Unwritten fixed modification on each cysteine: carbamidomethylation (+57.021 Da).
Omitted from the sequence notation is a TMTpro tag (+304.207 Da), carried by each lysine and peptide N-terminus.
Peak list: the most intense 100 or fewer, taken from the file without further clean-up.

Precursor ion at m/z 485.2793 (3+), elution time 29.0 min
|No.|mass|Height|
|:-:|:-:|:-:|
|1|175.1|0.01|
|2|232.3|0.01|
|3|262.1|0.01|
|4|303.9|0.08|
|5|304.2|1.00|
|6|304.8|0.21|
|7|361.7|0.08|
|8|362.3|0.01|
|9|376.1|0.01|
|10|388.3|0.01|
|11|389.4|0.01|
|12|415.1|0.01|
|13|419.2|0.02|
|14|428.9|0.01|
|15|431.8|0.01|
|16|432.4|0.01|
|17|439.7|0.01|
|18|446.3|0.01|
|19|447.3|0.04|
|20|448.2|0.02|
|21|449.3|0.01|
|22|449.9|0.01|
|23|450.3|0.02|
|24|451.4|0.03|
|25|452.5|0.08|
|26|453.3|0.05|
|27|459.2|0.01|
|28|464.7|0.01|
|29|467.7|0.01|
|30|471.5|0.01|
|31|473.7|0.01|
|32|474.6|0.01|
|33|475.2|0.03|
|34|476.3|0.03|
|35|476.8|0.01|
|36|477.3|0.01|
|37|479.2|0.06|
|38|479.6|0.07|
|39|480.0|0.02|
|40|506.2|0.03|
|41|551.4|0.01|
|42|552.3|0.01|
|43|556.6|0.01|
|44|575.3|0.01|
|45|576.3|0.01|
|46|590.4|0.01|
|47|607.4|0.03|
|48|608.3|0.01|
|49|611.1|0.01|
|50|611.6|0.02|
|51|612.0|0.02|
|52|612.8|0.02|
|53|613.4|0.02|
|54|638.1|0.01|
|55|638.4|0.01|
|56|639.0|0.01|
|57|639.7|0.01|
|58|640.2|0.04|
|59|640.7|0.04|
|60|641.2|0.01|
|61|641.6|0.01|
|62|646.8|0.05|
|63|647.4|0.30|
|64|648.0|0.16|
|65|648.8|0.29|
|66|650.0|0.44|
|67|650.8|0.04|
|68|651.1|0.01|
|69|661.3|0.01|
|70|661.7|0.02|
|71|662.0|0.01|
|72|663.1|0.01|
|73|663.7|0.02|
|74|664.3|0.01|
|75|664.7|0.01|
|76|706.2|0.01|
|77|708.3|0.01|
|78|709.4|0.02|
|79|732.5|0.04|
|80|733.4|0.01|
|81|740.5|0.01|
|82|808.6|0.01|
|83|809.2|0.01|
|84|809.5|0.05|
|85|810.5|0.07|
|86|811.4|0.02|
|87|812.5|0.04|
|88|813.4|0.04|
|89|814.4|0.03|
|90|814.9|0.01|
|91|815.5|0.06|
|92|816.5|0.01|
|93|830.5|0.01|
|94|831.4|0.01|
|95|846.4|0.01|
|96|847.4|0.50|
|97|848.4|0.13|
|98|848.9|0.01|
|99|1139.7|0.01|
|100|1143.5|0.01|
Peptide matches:
- NSPEDKR, 0.90
Modified residues: only the fixed ones
Molecular formula: C49[13C]14H106N14[15N]4O20
Calculated monoisotopic mass: 1452.8182 Da
Matched intensity: 38%
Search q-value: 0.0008
Protein: Eukaryotic translation initiation factor 4E-binding protein 1 (EIF4EBP1, Q13541)
Species: Homo sapiens
Explained peaks:
304.2: y2^2
361.7: y3^2
419.2: b1
506.2: b2
607.4: y2
608.3: y2 iso1
640.7: b6^2
732.5: b4
733.4: b4 iso1
847.4: b5
848.4: b5 iso1

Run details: This one is from Homo sapiens. Conditions of this sample: material: cultured cells; mixed conditions: mesothelioma patient-derived cell lines 7T, 8T, 13T and healthy primary control cells. Enzymatic digestion was performed using trypsin. Instrument used: Orbitrap Fusion Lumos. Fragmentation used: CID. Fragment m/z values are accurate only to about 0.5.